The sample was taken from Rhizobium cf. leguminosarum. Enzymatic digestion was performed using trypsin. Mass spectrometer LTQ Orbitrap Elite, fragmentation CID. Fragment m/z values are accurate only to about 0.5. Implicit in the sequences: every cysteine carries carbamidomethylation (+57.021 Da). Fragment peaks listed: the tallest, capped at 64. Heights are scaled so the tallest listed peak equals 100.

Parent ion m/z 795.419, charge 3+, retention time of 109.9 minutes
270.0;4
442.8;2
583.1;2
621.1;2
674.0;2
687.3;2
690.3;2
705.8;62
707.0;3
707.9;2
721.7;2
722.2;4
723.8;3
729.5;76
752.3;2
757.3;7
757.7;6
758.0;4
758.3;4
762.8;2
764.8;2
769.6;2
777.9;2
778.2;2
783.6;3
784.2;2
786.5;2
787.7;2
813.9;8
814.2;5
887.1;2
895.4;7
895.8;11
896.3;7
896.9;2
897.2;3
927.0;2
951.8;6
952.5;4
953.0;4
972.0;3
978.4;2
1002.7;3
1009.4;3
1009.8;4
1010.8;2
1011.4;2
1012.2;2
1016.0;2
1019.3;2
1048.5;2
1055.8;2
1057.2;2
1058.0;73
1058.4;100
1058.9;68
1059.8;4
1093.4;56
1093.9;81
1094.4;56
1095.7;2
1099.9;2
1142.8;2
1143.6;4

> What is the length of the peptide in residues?
Length: 23 residues.

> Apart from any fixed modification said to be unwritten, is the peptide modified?
The answer is no.

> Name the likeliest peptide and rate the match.
VVAPDLYIACGISGAIQHLAGMK
Estimated probability: 99%

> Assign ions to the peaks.
mz,ion
270.0,b(3)
705.8,y(20)^3+
721.7,y(14)^2+
729.5,y(21)^3+
757.3,y(15)^2+
784.2,y(7)
813.9,y(16)^2+
895.8,y(17)^2+
951.8,y(18)^2+
1009.4,y(19)^2+
1058.4,y(20)^2+
1093.9,y(21)^2+

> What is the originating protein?
Electron transfer flavoprotein subunit alpha (ELI19_05555, A0ABD7PPW3, Rhizobium leguminosarum), residues 248 to 270 (shared; other genes: 1).